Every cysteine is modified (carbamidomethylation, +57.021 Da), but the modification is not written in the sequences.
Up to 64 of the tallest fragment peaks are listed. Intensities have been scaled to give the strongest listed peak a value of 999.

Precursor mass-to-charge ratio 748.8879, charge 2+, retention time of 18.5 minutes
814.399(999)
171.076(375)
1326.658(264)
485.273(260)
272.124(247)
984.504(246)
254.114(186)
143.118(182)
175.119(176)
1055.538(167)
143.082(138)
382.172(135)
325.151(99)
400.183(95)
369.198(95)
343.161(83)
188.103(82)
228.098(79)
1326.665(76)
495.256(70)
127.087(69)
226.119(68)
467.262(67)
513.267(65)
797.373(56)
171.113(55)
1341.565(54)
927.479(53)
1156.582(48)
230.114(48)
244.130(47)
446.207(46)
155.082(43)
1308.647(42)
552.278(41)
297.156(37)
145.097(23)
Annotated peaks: 143.082 int P(ox)G-CO; 143.118 a2+; 171.076 int P(ox)G; 171.113 b2+; 175.119 y1+; 230.114 int GTA; 254.114 int P(ox)GT-H2O; 272.124 int P(ox)GT; 343.161 int P(ox)GTA; 369.198 y3+; 400.183 int P(ox)GTAG; 446.207 int P(ox)GM(ox)K; 485.273 a6+; 495.256 b6-H2O+; 513.267 b6+; 552.278 b7-H2O+; 797.373 y7-NH3+; 814.399 y7+; 927.479 y8+; 984.504 y9+; 1055.538 y10+; 1156.582 y11+; 1308.647 y13-H2O+; 1326.658 y13+
Possible identities: {"GLP(ox)GTAGLP(ox)GM(ox)KGHR": 0.70, "another sequence or form": 0.30}
Neutral mass: 1495.761 Da

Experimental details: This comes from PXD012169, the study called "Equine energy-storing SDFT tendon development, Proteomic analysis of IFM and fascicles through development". The sample was sourced from Equus caballus. Sample details: material: superficial digital flexor tendon fascicles. The digestion used trypsin. The peptides were measured on Q Exactive.